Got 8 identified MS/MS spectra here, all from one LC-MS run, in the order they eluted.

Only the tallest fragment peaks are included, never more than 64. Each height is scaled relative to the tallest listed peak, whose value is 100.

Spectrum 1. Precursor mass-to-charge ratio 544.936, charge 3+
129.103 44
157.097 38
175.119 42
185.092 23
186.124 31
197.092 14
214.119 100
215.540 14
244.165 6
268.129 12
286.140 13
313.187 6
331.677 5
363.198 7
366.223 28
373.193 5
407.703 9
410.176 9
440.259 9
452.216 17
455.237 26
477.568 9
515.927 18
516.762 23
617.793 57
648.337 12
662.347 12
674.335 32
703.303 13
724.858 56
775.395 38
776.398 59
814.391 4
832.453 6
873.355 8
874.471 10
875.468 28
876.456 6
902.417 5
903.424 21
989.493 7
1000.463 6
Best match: SPTISDKNSQERDR (fairly high, 90%)
Molecular formula: C64H109N23O27
Annotated peaks:
  157.097 a2
  175.119 y1
  185.092 b2
  268.129 b3-18
  286.140 b3
  515.927 y13^3+
  516.762 y8^2+
  617.793 y10^2+
  674.335 y11^2+
  724.858 y12^2+

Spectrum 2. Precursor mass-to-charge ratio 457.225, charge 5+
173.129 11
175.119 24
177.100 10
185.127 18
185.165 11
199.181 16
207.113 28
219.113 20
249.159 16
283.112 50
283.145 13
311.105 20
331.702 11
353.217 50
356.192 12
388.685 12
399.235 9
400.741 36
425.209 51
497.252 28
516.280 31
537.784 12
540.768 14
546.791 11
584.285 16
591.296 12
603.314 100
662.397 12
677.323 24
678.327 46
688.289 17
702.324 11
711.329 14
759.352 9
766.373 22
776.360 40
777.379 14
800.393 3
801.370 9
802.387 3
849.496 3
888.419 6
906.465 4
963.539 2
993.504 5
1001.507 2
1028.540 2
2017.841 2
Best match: SKPLSDMELNSSSEDSKGSKR (fairly high, 90%)
Molecular formula: C91H156N28O38S
Annotated peaks:
  175.119 y1
  331.702 y6^2+
  497.252 y9^2+
  540.768 y10^2+
  584.285 y11^2+
  662.397 y6
  888.419 b8
  906.465 y8
  993.504 y9
  1001.507 b9

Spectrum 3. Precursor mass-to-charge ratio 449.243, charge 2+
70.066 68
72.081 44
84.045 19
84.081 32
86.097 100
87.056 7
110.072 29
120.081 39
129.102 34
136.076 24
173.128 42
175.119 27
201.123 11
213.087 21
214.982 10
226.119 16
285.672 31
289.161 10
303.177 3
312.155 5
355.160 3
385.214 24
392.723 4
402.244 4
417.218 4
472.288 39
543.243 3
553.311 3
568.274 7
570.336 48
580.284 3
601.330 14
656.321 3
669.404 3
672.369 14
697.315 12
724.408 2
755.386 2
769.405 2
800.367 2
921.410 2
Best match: AGPAEPLSR (high, 99%)
Molecular formula: C38H64N12O13
Annotated peaks:
  70.066 imm P
  84.045 imm E-18
  86.097 imm L/I
  175.119 y1
  226.119 b3
  355.160 internal GPAE
  385.214 y7^2+
  472.288 y4
  601.330 y5
  672.369 y6

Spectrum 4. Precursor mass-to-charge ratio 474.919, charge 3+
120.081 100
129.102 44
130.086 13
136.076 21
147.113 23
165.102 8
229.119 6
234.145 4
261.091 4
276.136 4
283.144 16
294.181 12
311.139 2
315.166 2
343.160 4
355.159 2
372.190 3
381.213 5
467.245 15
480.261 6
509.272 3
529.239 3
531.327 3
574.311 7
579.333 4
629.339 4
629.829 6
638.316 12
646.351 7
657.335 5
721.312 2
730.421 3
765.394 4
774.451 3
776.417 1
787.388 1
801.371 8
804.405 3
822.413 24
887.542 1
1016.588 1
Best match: FQMELKDVERK (high, 99%)
Molecular formula: C62H103N17O19S
Annotated peaks:
  120.081 imm F
  129.102 y1-18
  130.086 y1-17
  147.113 y1
  229.119 internal VE
  261.091 internal ME
  276.136 b2
  315.166 y5-17^2+
  531.327 y4
  574.311 y9^2+
  629.339 y10-18^2+
  629.829 y10-17^2+
  646.351 y5
  774.451 y6
  887.542 y7
  1016.588 y8

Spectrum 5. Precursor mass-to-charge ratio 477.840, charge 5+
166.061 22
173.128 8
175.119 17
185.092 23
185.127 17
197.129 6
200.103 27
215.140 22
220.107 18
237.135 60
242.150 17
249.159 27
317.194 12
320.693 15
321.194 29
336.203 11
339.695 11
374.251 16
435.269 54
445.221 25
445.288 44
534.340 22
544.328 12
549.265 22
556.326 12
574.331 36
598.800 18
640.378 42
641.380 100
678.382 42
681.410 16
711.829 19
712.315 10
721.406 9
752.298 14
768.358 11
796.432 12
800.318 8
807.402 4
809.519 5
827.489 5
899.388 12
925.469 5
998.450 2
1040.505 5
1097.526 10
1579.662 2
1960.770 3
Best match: LESVRDKFQETSDEFEAARK (fairly high, 90%)
Molecular formula: C102H161N29O37
Annotated peaks:
  215.140 a2
  374.251 y3
  445.221 b11^3+
  445.288 y4
  556.326 y5-18
  574.331 y5
  721.406 y6
  768.358 b13^2+

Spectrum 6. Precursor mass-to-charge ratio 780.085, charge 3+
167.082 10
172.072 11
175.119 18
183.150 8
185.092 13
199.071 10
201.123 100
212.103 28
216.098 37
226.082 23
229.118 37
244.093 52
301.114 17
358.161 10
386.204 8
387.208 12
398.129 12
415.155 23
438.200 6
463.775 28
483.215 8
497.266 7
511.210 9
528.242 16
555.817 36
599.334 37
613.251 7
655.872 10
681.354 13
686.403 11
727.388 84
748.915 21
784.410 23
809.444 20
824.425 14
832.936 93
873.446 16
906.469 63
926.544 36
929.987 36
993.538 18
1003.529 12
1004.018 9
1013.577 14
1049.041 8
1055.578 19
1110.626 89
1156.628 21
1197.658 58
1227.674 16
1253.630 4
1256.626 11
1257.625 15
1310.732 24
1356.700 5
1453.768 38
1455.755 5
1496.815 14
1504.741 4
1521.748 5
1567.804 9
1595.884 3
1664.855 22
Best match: DLENTGLVWLSPSPSTLQKPR (high, 99%)
Molecular formula: C104H168N28O33
Annotated peaks:
  175.119 y1
  201.123 a2
  229.118 b2
  358.161 b3
  386.204 internal NTGL
  463.775 y8^2+
  555.817 y10^2+
  599.334 y11^2+
  613.251 b6-17
  655.872 y12^2+
  748.915 y13^2+
  824.425 b8-18
  926.544 y8
  1013.577 y9
  1055.578 y19^2+
  1110.626 y10
  1197.658 y11
  1310.732 y12
  1496.815 y13
  1595.884 y14
Probable second peptide in the scan: NEGNIFPNPEATFVKEITYR (3+), giving b2 244.093, b3 301.114, b4 415.155, b5 528.242, y5 681.354, y10 1227.674, y12 1453.768, y13 1567.804, y14 1664.855

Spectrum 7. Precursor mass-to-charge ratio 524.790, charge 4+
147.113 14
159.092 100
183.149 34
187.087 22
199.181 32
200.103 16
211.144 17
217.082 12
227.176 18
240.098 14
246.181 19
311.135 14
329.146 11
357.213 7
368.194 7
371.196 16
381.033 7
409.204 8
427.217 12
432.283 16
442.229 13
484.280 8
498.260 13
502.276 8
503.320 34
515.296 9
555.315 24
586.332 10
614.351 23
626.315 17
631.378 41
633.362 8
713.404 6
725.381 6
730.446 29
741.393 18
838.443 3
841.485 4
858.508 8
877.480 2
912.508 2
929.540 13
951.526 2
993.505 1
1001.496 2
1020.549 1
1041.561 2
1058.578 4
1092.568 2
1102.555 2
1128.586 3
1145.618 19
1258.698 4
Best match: LLEQAWPLSEAQVQASVVK (high, 99%)
Molecular formula: C95H154N24O29
Annotated peaks:
  147.113 y1
  159.092 imm W
  183.149 internal PL-28
  199.181 a2
  200.103 internal QA
  211.144 internal PL
  217.082 internal SE
  227.176 b2
  246.181 y2
  311.135 internal EQA-18
  329.146 internal EQA
  357.213 y7-17^2+
  427.217 internal PLSE
  432.283 y4
  442.229 internal LEQA
  484.280 b4
  498.260 internal PLSEA
  503.320 y5
  555.315 b5
  614.351 y6-17
  626.315 internal PLSEAQ
  631.378 y6
  730.446 y7
  741.393 b6
  838.443 b7
  841.485 y8-17
  858.508 y8
  912.508 y9-17
  929.540 y9
  951.526 b8
  1020.549 b9-18
  1041.561 y10-17
  1058.578 y10
  1128.586 y11-17
  1145.618 y11
  1258.698 y12

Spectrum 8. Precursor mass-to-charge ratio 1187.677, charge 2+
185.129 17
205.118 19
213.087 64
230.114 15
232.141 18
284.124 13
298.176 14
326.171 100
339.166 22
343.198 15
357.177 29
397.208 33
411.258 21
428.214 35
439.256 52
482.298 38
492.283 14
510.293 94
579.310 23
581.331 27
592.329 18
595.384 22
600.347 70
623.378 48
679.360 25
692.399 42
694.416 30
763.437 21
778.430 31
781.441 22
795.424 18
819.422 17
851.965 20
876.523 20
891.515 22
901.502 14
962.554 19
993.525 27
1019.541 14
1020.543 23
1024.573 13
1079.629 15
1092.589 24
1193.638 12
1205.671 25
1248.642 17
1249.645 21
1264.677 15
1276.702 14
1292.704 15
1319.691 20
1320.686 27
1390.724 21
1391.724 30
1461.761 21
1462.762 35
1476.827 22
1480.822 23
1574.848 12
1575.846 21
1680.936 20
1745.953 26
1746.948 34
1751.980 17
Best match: LAPDLLASISNISPHLMIVIASV (fairly high, 90%)
Molecular formula: C108H184N26O31S
Annotated peaks:
  185.129 b2
  205.118 y2
  284.124 internal APD
  298.176 internal ISP
  326.171 internal PDL
  397.208 b4
  439.256 internal PDLL
  482.298 a5
  492.283 b5-18
  510.293 b5
  592.329 internal PHLMI
  595.384 a6
  623.378 b6
  694.416 b7
  763.437 b8-18
  781.441 b8
  876.523 b9-18
  1079.629 y10
  1480.822 y14
  1680.936 y16
  1751.980 y17

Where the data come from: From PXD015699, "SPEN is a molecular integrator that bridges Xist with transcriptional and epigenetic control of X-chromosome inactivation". The sample was prepared from Mus musculus. Recorded for this sample: material: nuclear extract; extract: GFP-trap immunoprecipitate. Digest: trypsin. How were the spectra acquired? On Q Exactive HF-X, using HCD.